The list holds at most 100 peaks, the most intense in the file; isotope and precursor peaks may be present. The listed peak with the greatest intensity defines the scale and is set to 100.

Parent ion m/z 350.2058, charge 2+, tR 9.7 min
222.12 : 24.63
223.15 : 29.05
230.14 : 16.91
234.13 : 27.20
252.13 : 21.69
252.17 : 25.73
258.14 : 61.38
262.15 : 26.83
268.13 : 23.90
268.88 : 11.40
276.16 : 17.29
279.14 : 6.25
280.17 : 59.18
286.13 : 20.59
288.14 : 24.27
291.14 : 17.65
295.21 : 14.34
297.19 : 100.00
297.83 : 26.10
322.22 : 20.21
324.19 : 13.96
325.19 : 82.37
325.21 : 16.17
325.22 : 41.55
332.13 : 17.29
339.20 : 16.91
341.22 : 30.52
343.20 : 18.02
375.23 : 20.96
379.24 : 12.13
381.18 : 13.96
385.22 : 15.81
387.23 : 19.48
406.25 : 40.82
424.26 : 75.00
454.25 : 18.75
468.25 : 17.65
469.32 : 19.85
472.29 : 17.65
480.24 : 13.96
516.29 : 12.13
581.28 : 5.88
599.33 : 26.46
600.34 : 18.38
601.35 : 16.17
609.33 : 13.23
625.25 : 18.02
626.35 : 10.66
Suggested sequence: AAAPLEK
Posterior probability: 0.55
Other possibilities: none
Peak assignments:
424.26  b(5)
258.14  y(2)-H2O
406.25  b(5)-H2O
276.16  y(2)

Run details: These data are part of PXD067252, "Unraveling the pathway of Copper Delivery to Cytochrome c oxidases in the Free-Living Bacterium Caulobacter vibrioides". Source species: Caulobacter vibrioides NA1000. Sample details: strain: NA1000; material: whole cells. Digested with trypsin. Acquisition was done on timsTOF Pro.